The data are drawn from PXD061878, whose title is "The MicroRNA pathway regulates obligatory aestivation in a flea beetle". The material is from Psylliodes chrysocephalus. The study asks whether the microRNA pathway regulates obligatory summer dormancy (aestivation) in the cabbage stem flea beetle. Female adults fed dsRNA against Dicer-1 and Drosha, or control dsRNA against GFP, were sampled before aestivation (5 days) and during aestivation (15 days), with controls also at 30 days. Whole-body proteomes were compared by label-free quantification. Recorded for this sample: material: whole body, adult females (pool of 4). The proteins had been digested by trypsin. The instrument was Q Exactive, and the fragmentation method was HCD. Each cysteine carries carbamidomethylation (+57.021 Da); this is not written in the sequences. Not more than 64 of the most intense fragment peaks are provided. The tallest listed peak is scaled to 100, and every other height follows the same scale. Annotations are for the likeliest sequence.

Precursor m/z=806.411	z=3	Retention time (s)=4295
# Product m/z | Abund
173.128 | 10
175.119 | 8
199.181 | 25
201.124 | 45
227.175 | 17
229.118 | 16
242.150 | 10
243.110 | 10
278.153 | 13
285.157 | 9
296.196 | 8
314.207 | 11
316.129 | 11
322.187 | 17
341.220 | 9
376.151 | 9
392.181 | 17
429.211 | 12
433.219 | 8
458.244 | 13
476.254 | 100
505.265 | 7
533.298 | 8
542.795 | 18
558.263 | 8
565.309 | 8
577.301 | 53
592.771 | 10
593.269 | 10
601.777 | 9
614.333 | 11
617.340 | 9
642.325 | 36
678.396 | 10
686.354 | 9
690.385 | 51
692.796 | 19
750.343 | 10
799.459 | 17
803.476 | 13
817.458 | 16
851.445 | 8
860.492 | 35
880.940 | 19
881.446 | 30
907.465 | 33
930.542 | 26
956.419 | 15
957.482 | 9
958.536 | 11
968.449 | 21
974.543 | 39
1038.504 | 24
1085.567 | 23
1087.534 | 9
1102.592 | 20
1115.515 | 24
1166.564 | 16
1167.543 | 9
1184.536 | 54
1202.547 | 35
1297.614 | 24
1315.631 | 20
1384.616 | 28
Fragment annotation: internal LL-CO at 199.18; a2 at 201.12; internal LL at 227.18; b2 at 229.12; internal IQ at 242.15; internal QN at 243.11; y2 at 278.15; internal NGL at 285.16; b3 at 392.18; y4-H2O at 458.24; y4 at 476.25; b4 at 505.27; y10-H2O(2+) at 542.80; b9(2+) at 558.26; y5 at 577.30; b10-H2O(2+) at 592.77; b10-NH3(2+) at 593.27; b10(2+) at 601.78; a5 at 614.33; b5 at 642.33; y6 at 690.39; y7 at 803.48; y8 at 860.49; b8 at 968.45; y10-NH3 at 1085.57; y10 at 1102.59; b9 at 1115.52; b10-H2O at 1184.54; b10 at 1202.55; b11-H2O at 1297.61; b11 at 1315.63
Call: DIYLHPDNFSIQNGLLTPTMK, high, 99%
Mods: none
Calculated mass: 2416.2097 Da
Intensity explained: 61%
Cleavages seen: 14 of 20
Protein's organism: Psylliodes chrysocephalus
Precursor neutral mass: 2416.211 Da